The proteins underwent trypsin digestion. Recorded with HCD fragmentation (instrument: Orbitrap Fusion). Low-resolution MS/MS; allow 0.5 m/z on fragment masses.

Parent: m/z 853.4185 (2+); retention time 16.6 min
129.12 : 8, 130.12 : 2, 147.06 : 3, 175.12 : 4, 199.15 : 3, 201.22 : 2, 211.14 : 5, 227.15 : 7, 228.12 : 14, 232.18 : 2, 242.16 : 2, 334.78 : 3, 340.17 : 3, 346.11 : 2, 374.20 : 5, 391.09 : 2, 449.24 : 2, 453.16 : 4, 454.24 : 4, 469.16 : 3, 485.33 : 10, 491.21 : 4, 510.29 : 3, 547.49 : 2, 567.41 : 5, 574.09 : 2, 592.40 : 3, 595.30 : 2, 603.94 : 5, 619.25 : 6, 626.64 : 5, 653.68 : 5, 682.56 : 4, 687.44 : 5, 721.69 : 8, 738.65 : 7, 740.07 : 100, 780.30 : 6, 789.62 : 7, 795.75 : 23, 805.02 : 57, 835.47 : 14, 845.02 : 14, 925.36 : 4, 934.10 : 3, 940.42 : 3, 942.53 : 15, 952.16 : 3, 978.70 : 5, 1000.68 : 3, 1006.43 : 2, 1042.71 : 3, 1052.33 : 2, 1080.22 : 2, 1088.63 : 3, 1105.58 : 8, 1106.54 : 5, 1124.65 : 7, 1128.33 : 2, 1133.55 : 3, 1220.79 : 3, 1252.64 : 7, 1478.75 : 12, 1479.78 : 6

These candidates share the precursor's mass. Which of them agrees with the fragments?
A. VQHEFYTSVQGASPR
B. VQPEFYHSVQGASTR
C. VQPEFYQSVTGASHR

B, namely VQPEFYHSVQGASTR. Matching b and y ions: 5 for A, 12 for B and 9 for C.

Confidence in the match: high, 99%
Assignments: y13++ (740.07), y9+ (942.53), b2+ (228.12), y13+ (1478.75), y10+ (1105.58), y11+ (1252.64), y13+ 13C (1479.78), y6+ (619.25), y10+ 13C (1106.54), b2-NH3+ (211.14), y5+ (491.21), y1+ (175.12), b4+ (454.24), y10-NH3+ (1088.63), y3-NH3+ (346.11)